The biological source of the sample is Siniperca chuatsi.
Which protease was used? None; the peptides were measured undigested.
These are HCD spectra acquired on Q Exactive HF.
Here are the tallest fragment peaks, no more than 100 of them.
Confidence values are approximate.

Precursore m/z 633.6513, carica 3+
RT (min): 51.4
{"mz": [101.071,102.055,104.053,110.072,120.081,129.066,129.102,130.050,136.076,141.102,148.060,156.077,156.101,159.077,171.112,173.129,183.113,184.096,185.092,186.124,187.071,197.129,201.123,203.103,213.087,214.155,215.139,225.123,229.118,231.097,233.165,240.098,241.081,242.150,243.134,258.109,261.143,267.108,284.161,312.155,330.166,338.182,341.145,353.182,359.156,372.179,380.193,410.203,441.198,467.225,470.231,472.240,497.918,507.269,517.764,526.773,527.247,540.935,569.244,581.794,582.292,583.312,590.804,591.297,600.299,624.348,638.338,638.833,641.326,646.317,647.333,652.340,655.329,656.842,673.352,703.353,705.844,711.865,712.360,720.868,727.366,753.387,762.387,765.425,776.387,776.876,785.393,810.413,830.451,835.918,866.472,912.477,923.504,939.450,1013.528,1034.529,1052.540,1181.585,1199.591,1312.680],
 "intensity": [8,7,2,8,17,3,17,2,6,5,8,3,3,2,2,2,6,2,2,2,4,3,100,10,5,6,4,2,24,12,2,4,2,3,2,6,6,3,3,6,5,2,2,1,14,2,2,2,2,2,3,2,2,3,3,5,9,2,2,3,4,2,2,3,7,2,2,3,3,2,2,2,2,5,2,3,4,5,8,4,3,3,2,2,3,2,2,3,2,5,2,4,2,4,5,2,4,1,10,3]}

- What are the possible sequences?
  1. DLTEQIGETGKSIHELE (very high)

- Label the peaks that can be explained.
    201.123 a(2)
  229.118 b(2)
  359.156 int(TEQ)
  231.097 int(TE)
  1199.591 y(11)
  203.103 int(TE-CO)
  527.247 y(4)
  101.071 Q immonium
  110.072 H immonium
  712.360 y(13)-NH3^2
  148.060 y(1)
  102.055 E immonium
  600.299 y(11)^2
  258.109 int(EQ)
  214.155 int(QI-CO)
  261.143 y(2)
  312.155 b(3)-H2O
  711.865 y(13)-H2O^2
  656.842 y(12)^2
  330.166 b(3)
  213.087 int(TE-H2O)
  1013.528 y(9)
  835.918 y(15)^2
  187.071 int(GE)
  215.139 int(LT)
  240.098 int(EQ-H2O)
  912.477 y(8)
  720.868 y(13)^2
  197.129 int(LT-H2O)
  267.108 int(HE)
  1312.680 y(12)
  507.269 y(9)^2
  242.150 int(QI)
  591.297 y(11)-H2O^2
  727.366 y(6)
  776.387 y(14)-H2O^2
  130.050 y(1)-H2O
  243.134 y(2)-H2O
  785.393 y(14)^2
  467.225 int(SIHE)
  441.198 b(4)-H2O
  186.124 int(GK)
  380.193 int(IHE)
  341.145 int(TEQ-H2O)
  171.112 int(IG)
  472.240 int(LTEQ)
  372.179 y(3)-H2O
  776.876 y(14)-NH3^2
  159.077 int(TG)
  338.182 int(SIH)
  1181.585 y(11)-H2O

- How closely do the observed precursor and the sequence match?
  The calculated m/z is 633.6496, so the error is +2.7 ppm.

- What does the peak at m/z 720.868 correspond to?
  You are looking at y(13)^2 at m/z 720.868, which corresponds to the last 13 residues (QIGETGKSIHELE), charge 2+.

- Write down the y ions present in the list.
  y1, y2, y4, y6, y8, y9, y11, y12, y13, y14 and y15.

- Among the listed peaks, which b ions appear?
  b2 and b3.